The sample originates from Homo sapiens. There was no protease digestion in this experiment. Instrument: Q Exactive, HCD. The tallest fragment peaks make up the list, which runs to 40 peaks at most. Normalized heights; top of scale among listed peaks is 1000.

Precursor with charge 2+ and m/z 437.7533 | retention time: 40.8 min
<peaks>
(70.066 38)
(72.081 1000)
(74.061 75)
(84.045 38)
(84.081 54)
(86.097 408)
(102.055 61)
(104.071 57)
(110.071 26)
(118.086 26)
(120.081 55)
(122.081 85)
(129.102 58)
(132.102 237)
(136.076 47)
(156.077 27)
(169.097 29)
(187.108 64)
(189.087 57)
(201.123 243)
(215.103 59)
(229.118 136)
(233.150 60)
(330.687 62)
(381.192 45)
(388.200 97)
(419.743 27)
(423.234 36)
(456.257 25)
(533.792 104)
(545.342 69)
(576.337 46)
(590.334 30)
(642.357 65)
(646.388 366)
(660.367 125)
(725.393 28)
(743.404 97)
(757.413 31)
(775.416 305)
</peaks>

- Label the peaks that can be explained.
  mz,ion
72.081,Imm-V
74.061,Imm-T
84.045,Imm-E-H2O
86.097,Imm-L/I
102.055,Imm-E
132.102,y1
169.097,int. VS-H2O
187.108,int. VS
189.087,int. ST
201.123,a2
229.118,b2
233.150,y2
456.257,b4
642.357,b6
646.388,y6
725.393,b7-H2O
743.404,b7
757.413,y7-H2O

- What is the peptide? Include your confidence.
  VEARVSTL
Est. probability: 0.99

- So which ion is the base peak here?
  The identity of the m/z 72.081 peak is Imm-V: the immonium ion of valine.